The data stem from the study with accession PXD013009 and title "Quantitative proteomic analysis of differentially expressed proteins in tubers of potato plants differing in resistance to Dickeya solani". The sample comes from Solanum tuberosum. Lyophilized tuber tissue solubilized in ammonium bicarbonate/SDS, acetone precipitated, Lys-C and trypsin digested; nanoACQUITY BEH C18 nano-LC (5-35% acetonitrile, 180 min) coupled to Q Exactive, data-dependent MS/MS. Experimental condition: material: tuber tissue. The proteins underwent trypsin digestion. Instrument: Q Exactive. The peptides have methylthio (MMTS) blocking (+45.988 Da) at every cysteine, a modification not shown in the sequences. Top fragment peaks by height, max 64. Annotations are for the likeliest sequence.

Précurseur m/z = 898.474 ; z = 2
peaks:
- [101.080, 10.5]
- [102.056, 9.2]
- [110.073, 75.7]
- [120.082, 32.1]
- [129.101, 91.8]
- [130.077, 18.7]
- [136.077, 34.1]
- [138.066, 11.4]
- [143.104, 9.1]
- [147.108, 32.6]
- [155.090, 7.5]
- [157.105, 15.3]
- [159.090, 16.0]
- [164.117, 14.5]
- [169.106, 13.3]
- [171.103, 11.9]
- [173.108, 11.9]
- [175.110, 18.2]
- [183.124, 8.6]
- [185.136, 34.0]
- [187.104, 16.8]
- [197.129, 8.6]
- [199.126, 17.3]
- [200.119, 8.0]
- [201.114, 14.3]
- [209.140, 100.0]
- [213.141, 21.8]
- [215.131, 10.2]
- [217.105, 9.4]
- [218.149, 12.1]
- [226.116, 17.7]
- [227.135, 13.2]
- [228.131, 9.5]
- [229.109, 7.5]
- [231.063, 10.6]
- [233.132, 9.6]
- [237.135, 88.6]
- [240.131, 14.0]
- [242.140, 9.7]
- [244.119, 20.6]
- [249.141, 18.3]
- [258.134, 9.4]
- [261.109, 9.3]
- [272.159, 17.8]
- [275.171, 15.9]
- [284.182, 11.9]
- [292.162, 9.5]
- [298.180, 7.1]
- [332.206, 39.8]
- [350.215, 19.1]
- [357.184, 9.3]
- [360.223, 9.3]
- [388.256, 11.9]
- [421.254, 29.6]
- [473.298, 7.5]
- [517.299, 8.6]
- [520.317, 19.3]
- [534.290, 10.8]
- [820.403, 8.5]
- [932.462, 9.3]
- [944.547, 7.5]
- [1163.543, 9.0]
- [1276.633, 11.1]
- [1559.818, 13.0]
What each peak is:
mz,ion
102.056,Imm-E
110.073,Imm-H
129.101,y1-H2O
209.140,a2
218.149,y2
237.135,b2
275.171,y3
332.206,b3-H2O
350.215,b3
388.256,y4
421.254,b4
517.299,y5
520.317,b5
820.403,y8
1163.543,y11
1276.633,y12
1559.818,y15
Peptide matches:
- HVLAVLDDLSSEELGAK	99%
Mods: none; Calculated mass: 1794.9363 Da; Matched intensity: 46%; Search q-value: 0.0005; Protein's organism: Solanum tuberosum; Stretches of unproven order: H1-V2, D7-L9, S10-E12, A16-K17